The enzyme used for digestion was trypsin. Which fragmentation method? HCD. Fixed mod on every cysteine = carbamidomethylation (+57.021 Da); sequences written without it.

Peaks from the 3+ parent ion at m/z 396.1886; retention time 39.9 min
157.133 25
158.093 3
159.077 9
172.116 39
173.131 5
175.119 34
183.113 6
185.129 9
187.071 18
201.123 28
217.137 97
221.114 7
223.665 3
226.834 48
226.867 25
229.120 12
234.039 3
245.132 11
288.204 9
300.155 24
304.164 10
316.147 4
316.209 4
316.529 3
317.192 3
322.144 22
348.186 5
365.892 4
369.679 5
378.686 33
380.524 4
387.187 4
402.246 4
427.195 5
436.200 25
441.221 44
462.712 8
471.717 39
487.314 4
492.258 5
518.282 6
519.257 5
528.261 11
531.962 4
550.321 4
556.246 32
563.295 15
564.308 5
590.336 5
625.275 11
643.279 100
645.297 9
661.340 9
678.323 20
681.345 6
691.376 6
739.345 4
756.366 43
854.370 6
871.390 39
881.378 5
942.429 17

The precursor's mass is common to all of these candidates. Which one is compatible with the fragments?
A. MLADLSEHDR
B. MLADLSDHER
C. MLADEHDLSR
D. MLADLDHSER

Answer: B
The b and y ions that match come to 12 for A, 15 for B, 9 for C and 12 for D.

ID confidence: very strong, 99%
Ion assignments: 157.133 (LA-CO internal); 158.093 (y1-NH3); 159.077 (AD-CO internal); 175.119 (y1); 183.113 (LS-H2O internal); 185.129 (LA internal); 187.071 (AD internal); 201.123 (LS internal); 217.137 (a2); 221.114 (y3^2+); 229.120 (DL internal); 245.132 (b2); 300.155 (LAD internal); 304.164 (y2); 322.144 (y5^2+); 369.679 (y6-H2O^2+); 378.686 (y6^2+); 387.187 (ADLS internal); 427.195 (y7-H2O^2+); 436.200 (y7^2+); 441.221 (y3); 462.712 (y8-H2O^2+); 471.717 (y8^2+); 519.257 (y9-H2O^2+); 528.261 (y9^2+); 556.246 (y4); 625.275 (y5-H2O); 643.279 (y5); 739.345 (y6-NH3); 756.366 (y6); 854.370 (y7-NH3); 871.390 (y7); 942.429 (y8)